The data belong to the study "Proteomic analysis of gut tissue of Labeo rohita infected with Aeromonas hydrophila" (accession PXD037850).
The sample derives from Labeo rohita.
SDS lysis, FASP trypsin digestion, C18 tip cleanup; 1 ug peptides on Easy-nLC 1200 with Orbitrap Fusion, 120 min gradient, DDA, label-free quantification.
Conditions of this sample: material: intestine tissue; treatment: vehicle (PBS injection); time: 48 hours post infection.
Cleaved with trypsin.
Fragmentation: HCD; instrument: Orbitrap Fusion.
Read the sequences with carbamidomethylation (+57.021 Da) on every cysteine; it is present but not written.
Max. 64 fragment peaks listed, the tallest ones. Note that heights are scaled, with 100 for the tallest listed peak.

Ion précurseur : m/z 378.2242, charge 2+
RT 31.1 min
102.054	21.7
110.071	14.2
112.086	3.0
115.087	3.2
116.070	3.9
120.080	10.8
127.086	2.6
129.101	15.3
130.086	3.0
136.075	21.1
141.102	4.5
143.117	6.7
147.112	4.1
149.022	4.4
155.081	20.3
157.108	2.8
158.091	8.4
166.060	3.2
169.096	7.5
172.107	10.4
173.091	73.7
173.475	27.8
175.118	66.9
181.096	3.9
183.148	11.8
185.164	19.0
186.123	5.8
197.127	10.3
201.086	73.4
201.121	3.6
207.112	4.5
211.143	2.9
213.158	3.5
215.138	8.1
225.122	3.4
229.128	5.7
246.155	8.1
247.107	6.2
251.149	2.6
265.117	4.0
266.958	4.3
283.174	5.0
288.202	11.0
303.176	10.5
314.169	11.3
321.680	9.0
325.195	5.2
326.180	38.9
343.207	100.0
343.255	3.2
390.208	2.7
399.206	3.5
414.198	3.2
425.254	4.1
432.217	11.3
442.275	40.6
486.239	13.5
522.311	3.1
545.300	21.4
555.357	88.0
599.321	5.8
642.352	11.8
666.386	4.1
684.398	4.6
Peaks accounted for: {"102.054": "imm(E)", "112.086": "imm(R-NH3)", "141.102": "PA-CO internal", "157.108": "y1-H2O", "158.091": "y1-NH3", "169.096": "PA internal", "173.091": "a2", "175.118": "y1", "185.164": "LV-CO internal", "197.127": "VP internal", "201.086": "b2", "213.158": "LV internal", "229.128": "y2-NH3", "246.155": "y2", "314.169": "b3", "325.195": "y3-H2O", "326.180": "y3-NH3", "343.207": "y3", "442.275": "y4", "555.357": "y5", "666.386": "y6-H2O", "684.398": "y6"}
Best candidate: AELVPAR, probability 99%
Chemical formula: C33H58N10O10 | Precursor error: +0.1 ppm | Matched intensity: 64% | Bonds covered: 6 of 6 | Neutral mass: 754.434 Da